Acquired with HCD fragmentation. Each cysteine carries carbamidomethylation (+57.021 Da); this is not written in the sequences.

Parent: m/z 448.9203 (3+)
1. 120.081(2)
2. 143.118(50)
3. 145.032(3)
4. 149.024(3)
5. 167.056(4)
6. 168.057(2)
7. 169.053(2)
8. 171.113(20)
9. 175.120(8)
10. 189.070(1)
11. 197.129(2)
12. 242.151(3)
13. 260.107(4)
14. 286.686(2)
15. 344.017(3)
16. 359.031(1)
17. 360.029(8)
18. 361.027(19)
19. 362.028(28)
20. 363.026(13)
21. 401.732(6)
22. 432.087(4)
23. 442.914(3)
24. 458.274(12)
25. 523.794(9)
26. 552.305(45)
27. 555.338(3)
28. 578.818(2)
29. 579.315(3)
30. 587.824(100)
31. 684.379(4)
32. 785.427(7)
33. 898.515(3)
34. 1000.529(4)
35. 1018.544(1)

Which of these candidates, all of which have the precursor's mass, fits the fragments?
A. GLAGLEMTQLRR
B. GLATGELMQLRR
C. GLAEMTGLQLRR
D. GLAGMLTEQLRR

Option: D; peptide: GLAGMLTEQLRR. The number of matched b and y ions is 7 for A, 6 for B, 6 for C and 9 for D.

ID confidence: confident
Ion assignments:
| m/z | ion |
|---|---|
| 587.824 | y_10^2 |
| 143.118 | a_2 |
| 552.305 | y_9^2 |
| 171.113 | b_2 |
| 458.274 | y_7^2 |
| 523.794 | y_8^2 |
| 175.120 | y_1 |
| 785.427 | y_6-17 |
| 401.732 | y_6^2 |
| 684.379 | y_5-17 |
| 260.107 | internal AGM |
| 579.315 | y_10-17^2 |
| 555.338 | y_4-17 |
| 898.515 | y_7-17 |
| 442.914 | parent-18^3 |
| 242.151 | b_3 |
| 286.686 | y_4^2 |
| 578.818 | y_10-18^2 |
| 189.070 | internal GM |